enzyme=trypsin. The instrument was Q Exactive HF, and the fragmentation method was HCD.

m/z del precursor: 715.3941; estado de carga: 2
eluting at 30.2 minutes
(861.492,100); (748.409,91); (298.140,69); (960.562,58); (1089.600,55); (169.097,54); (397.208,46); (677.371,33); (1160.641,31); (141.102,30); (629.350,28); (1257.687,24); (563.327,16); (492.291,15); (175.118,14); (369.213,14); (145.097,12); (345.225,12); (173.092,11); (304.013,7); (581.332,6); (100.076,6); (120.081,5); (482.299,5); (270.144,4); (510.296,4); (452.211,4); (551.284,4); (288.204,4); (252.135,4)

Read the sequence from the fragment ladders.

The precursor ion (m/z 715.3941, charge 2+) has a neutral mass of 1428.774 Da.

y ions: C-terminus first, starting mass water plus a proton (19.018):
y1 175.118: +156.100 = R
y2 288.204: +113.086 = L/I
y3 345.225: +57.021 = G
y4 492.291: +147.066 = F
y5 563.327: +71.036 = A
y6 677.371: +114.044 = N
y7 748.409: +71.038 = A
y8 861.492: +113.083 = L/I
y9 960.562: +99.070 = V
y10 1089.600: +129.038 = E
y11 1160.641: +71.041 = A
y12 1257.687: +97.046 = P
Between the last y ion and the whole peptide (MH+): 172.09 = a gap (could be A + T, in either order)

We read the b series from the N-terminus, starting from a proton (1.007):
b2 173.092: +172.085 = a gap (could be A + T, in either order)
b3 270.144: +97.052 = P

So far the sequence reads <172.085>PAEVLANAFGLR, with masses in place of the unread parts. Mass does not tell L from I, so L stands for either.

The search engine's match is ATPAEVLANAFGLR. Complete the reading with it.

Gap 172.085 -> AT (172.085)
Peptide mass: 1428.773 Da (calculated).

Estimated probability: 0.99
What each peak is:
  120.081 imm F
  141.102 int. PA-28
  145.097 a2
  169.097 int. PA
  173.092 b2
  175.118 y1
  252.135 b3-18
  270.144 b3
  288.204 y2
  298.140 int. PAE
  345.225 y3
  397.208 int. PAEV
  452.211 b5-18
  492.291 y4
  551.284 b6-18
  563.327 y5
  581.332 int. PAEVLA
  629.350 y12^2+
  677.371 y6
  748.409 y7
  861.492 y8
  960.562 y9
  1089.600 y10
  1160.641 y11
  1257.687 y12